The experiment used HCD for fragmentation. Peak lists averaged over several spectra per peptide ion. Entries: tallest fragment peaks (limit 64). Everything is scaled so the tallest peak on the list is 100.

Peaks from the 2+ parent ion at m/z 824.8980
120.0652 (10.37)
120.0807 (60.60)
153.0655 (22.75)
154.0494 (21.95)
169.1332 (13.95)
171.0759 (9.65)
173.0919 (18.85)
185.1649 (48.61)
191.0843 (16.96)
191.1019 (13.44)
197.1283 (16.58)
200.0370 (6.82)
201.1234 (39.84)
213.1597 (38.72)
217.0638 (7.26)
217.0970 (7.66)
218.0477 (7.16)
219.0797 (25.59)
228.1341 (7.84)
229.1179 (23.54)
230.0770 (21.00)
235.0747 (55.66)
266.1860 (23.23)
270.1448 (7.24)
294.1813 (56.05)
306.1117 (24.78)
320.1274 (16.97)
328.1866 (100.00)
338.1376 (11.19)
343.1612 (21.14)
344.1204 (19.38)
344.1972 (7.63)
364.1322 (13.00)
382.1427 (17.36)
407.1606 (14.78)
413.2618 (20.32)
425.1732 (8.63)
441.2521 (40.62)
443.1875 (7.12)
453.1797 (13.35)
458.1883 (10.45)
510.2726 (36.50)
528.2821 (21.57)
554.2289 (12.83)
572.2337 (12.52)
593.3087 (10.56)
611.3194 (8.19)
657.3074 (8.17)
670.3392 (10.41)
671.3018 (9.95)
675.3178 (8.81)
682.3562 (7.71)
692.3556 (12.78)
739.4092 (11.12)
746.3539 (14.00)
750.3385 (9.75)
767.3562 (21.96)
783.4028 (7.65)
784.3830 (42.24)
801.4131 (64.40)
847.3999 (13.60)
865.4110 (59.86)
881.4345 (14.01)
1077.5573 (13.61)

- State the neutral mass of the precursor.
  The m/z less the proton mass (1.00728), all multiplied by 2, is 1647.781 Da.

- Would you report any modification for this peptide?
  Yes, the following: oxidation on M13.

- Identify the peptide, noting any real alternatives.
  1. VLDINDNPPVFSM[Oxidation]AT [very high, 99%]

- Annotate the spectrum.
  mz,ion
120.0652,y1
191.1019,y2
338.1376,y3
425.1732,y4
572.2337,y5
671.3018,y6
865.4110,y8
213.1597,b2
328.1866,b3
670.3392,b6
784.3830,b7
881.4345,b8
1077.5573,b10
173.0919,y2-H2O
320.1274,y3-H2O
407.1606,y4-H2O
554.2289,y5-H2O
801.4131,y8-CH4SO
847.3999,y8-H2O
767.3562,b7-NH3
185.1649,a2
169.1332,internal PV-CO
191.0843,internal M[Oxidation]A-CO
197.1283,internal PV
201.1234,internal LD-CO
217.0638,internal SM[Oxidation]-H2O
219.0797,internal M[Oxidation]A
228.1341,internal IN
229.1179,internal LD
230.0770,internal ND
235.0747,internal SM[Oxidation]
294.1813,internal PPV
306.1117,internal SM[Oxidation]A
343.1612,internal DIN
344.1204,internal NDN
344.1972,internal PVF
364.1322,internal FSM[Oxidation]-H2O
382.1427,internal FSM[Oxidation]
441.2521,internal PPVF
453.1797,internal FSM[Oxidation]A
458.1883,internal DIND
528.2821,internal PPVFS
675.3178,internal PPVFSM[Oxidation]
120.0807,imm. F

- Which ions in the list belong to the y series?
  y1, y2, y3, y4, y5, y6 and y8.

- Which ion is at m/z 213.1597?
  m/z 213.1597 is assigned as b2, that is, the first 2 residues (VL), charge 1+.

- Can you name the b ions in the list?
  b2, b3, b6, b7, b8 and b10.